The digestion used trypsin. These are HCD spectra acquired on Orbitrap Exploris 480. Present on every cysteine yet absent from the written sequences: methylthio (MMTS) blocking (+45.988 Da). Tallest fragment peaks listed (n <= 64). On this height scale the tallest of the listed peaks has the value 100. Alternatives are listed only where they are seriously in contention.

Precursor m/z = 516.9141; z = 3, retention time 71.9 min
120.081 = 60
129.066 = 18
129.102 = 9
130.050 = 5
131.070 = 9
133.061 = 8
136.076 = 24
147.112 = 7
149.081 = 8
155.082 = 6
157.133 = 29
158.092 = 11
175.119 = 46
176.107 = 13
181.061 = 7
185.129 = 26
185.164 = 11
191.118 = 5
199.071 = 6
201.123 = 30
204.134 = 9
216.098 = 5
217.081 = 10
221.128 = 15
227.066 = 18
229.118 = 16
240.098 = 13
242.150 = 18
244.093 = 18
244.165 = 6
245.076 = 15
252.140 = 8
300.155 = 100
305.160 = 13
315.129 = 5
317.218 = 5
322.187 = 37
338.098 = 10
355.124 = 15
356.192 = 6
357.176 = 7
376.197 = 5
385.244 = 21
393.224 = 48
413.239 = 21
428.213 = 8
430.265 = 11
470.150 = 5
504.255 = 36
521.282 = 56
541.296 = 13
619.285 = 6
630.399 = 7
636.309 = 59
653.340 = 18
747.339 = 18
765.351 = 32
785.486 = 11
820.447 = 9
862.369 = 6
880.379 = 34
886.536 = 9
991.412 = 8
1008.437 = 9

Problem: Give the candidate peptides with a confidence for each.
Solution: LADLQQDEDQAFR
Probability: 99%

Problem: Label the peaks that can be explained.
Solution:
300.155 b3
120.081 imm(F)
636.309 y5
521.282 y4
393.224 y3
175.119 y1
322.187 y2
504.255 y4-NH3
880.379 y7
765.351 y6
201.123 internal DL-CO
157.133 a2
185.129 b2
413.239 b4
385.244 a4
747.339 y6-H2O
227.066 internal DE-H2O
242.150 internal LQ
244.093 internal QD
229.118 internal DL
245.076 internal DE
305.160 y2-NH3
541.296 b5
158.092 y1-NH3
217.081 internal DE-CO
1008.437 y8
428.213 internal ADLQ
991.412 y8-NH3
357.176 internal DLQ
862.369 y7-H2O
619.285 y5-NH3
376.197 y3-NH3
315.129 internal DQA
216.098 internal QD-CO

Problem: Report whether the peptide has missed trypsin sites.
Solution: Count: 0.

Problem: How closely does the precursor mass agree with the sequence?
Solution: The m/z calculates to 516.9145, so the error is -0.7 ppm.